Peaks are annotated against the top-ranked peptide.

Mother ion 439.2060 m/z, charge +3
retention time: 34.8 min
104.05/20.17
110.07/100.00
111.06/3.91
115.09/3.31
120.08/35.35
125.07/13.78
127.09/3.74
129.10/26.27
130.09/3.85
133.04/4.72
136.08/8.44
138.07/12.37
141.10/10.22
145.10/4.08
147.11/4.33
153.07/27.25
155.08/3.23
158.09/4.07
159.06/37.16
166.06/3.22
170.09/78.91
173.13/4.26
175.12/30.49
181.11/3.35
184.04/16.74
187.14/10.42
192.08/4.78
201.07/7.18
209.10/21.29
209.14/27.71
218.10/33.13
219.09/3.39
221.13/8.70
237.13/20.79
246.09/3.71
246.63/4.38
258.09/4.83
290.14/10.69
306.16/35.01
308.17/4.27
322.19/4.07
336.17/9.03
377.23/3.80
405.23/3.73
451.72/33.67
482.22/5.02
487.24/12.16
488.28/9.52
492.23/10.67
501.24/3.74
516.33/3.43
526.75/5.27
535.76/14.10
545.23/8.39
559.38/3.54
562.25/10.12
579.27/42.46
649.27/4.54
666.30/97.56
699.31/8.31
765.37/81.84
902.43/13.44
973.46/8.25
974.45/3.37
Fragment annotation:
y_1 +R 175.12
y_2 +F 322.19
y_3 +C[Carbamidomethyl] 482.22
y_4 +P 579.27
y_4++ 290.14
y_5 +S 666.30
y_6 +V 765.37
y_7 +H 902.43
y_7++ 451.72
y_8 +A 973.46
y_8++ 487.24
y_9++ +P 535.76
b_2 +NM 246.09
y_1-NH3 158.09
y_4-NH3 562.25
y_5-NH3 649.27
y_9-H2O++ 526.75
a_2 218.10
internal AH-CO 181.11
internal AH 209.10
internal HV-CO 209.14
internal HV 237.13
internal PC[Carbamidomethyl] 258.09
internal PAH 306.16
internal AHV 308.17
internal PAHV 405.23
Imm-M 104.05
Imm-H 110.07
Imm-F 120.08
Imm-C(cam) 133.04
Leading candidate: NMPAHVSPC[Carbamidomethyl]FR
Assignment confidence: 99%
Mods: carbamidomethylation on C9 | Matched intensity: 65% | Backbone bonds with an ion: 9 of 10 | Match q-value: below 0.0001 | Protein match: Small ribosomal subunit protein uS17 (DPMN_011404, A0A9D4S2G2) | Organism: Dreissena polymorpha | Observed mass: 1314.596 Da | Stretches of unproven order: N1-M2

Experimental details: The sample was sourced from Dreissena polymorpha. The peptides result from digestion with trypsin. Instrument for these spectra: Q Exactive.